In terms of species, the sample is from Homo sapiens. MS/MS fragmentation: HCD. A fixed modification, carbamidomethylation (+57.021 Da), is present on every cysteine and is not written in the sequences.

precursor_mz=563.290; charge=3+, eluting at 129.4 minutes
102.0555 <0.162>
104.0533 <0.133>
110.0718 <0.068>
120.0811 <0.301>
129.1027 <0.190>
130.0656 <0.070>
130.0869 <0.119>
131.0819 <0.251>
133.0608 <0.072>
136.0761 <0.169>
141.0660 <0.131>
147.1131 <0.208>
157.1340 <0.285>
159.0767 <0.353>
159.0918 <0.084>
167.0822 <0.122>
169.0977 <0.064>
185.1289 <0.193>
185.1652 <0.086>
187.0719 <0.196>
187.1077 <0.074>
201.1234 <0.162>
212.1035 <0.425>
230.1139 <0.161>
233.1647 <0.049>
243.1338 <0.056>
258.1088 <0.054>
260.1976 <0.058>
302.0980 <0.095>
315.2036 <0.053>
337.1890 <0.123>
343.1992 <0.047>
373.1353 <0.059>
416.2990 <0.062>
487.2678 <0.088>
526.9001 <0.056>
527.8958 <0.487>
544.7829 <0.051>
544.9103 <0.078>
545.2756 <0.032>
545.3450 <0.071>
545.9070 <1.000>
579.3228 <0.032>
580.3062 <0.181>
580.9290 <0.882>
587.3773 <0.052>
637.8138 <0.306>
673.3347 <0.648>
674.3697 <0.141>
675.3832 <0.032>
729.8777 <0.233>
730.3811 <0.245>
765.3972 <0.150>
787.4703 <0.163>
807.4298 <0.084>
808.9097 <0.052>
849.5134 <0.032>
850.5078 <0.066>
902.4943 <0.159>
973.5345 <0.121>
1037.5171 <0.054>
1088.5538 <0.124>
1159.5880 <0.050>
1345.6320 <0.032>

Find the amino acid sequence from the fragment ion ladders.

The precursor's neutral mass is 1686.848 Da, given m/z 563.290 and charge 3+.

For the y series, read from the C-terminus and start from water plus a proton (19.018):
y1 147.1131: +128.0953 = K
y2 260.1976: +113.0845 = L/I
y3 416.2990: +156.1014 = R
y4 545.3450: +129.0460 = E
y6 787.4703: +242.1253 = a gap, perhaps E + L/I, or K + N
y7 902.4943: +115.0240 = D
y8 973.5345: +71.0402 = A
y9 1088.5538: +115.0193 = D
y10 1159.5880: +71.0342 = A
The gap from the last y ion to the whole peptide (MH+) is 528.27, which corresponds to a gap, left open

The b series goes from the N-terminus, and its starting value is a proton (1.007):
b2 159.0767: +158.0694 = a gap, perhaps A + S, or G + T
b3 230.1139: +71.0372 = A
b4 343.1992: +113.0853 = L/I

b 343.1992 plus y 1159.5880 differs from the neutral mass plus two protons by 186.08 = a gap, perhaps W, or A + D, or E + G

Sequence with mass gaps: <gap 158.0694>AL<gap 186.08>ADAD<gap 242.1253>ERLK. Each L may be isoleucine.

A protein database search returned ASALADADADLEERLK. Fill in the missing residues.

158.0694: AS, 158.069 by calculation
186.08: AD, 186.064 by calculation
242.1253: LE, 242.127 by calculation
Total: 1686.842 Da calculated, 1686.848 Da from the precursor.

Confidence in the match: 99%
Ion assignments:
- imm(E), 102.06
- y1-H2O, 129.10
- y1-NH3, 130.09
- a2, 131.08
- b2-H2O, 141.07
- y1, 147.11
- int AL-CO, 157.13
- b2, 159.08
- int AL, 185.13
- int AD, 187.07
- b3-H2O, 212.10
- b3, 230.11
- int LE, 243.13
- int ADA, 258.11
- y2, 260.20
- int DAD, 302.10
- a4, 315.20
- b4, 343.20
- int ADAD, 373.14
- y3, 416.30
- y8^2, 487.27
- y9^2, 544.78
- y4, 545.35
- y10^2, 580.31
- y11^2, 637.81
- y12^2, 673.33
- y13^2, 729.88
- y13^2 iso1, 730.38
- y14^2, 765.40
- y6, 787.47
- y15^2, 808.91
- y7, 902.49
- y8, 973.53
- y9, 1088.55
- y10, 1159.59